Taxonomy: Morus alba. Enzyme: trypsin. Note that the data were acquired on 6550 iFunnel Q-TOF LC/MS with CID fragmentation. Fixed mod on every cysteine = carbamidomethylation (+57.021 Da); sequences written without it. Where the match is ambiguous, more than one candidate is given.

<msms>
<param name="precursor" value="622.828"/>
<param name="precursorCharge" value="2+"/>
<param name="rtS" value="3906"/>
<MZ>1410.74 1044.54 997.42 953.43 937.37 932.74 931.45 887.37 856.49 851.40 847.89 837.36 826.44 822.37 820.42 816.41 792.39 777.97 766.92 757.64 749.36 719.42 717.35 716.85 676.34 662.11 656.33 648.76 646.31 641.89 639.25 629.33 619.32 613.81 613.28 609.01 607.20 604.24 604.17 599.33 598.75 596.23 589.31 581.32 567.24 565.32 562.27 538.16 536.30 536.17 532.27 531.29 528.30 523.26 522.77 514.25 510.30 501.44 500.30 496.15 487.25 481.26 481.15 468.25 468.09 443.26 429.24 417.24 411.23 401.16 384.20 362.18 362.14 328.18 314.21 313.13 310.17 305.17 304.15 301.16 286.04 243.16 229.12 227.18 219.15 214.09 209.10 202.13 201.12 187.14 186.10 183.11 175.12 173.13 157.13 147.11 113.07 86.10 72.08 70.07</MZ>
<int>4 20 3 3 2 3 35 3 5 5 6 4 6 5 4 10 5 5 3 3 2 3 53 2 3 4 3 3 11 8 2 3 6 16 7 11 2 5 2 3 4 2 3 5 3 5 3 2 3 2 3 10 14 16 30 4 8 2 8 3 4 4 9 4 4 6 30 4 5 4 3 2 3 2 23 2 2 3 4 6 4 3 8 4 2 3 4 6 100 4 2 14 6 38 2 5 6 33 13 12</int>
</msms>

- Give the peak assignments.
  b2 201.12, y6 717.35, a2 173.13, y8 931.45, imm L/I 86.10, b4 429.24, y9++ 522.77, b3 314.21, y9 1044.54, p-H2O++ 613.81, b2-H2O 183.11, b5 528.30, imm V 72.08, y5 646.31, y7 816.41, y4 531.29, b5-H2O 510.30, a5 500.30, int LD 229.12, y1 175.12, b4-H2O 411.23, y3 417.24, y9-NH3++ 514.25, b6 599.33

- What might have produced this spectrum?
  * SLLDVADNLER	99%